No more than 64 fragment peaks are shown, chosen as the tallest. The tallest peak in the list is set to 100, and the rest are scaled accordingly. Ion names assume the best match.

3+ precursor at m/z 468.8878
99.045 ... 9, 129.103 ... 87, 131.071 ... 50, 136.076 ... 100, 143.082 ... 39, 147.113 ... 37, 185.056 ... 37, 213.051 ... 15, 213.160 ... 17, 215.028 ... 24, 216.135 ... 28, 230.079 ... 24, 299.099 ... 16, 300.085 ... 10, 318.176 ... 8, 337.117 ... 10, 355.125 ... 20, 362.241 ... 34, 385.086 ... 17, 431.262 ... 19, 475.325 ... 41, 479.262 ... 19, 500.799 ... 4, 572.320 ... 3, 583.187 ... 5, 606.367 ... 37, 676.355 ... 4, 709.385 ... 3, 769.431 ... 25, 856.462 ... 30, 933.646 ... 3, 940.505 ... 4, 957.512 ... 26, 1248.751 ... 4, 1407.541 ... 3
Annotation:
m/z 147.113: y1+ +K
m/z 362.241: y3+ +SK
m/z 475.325: y4+ +L
m/z 606.367: y5+ +M
m/z 769.431: y6+ +Y
m/z 856.462: y7+ +S
m/z 957.512: y8+ +T
m/z 479.262: y8++
m/z 230.079: b2+ +DN
m/z 129.103: y1-H2O+
m/z 213.051: b2-NH3+
m/z 299.099: b3-H2O+
m/z 300.085: b3-NH3+
m/z 216.135: internal SK
m/z 136.076: imm(Y)
Proposed peptides:
  DNSMTSYMLSKK, probability 99%
PTMs: none
Elemental formula: C58H97N15O21S2
Monoisotopic mass: 1403.6425 Da
Bond coverage: 8 of 11
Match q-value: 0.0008
Species: Plasmodium falciparum
Order not fixed by the main ion series: D1-N2, S3-M4, S10-K11

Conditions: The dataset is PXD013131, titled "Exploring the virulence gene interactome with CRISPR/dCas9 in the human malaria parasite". The sample originates from Plasmodium falciparum 3D7. The study identifies proteins associated with var virulence gene regulatory elements in Plasmodium falciparum by targeting a tagged, catalytically inactive Cas9 to var promoters or introns, cross-linking, and immunoprecipitating chromatin for label-free proteomics. A non-targeted dCas9 strain served as background control, with replicate immunoprecipitations per strain. Experimental condition: strain: 3D7. The digest was prepared with trypsin. Instrument: Q Exactive HF-X, HCD.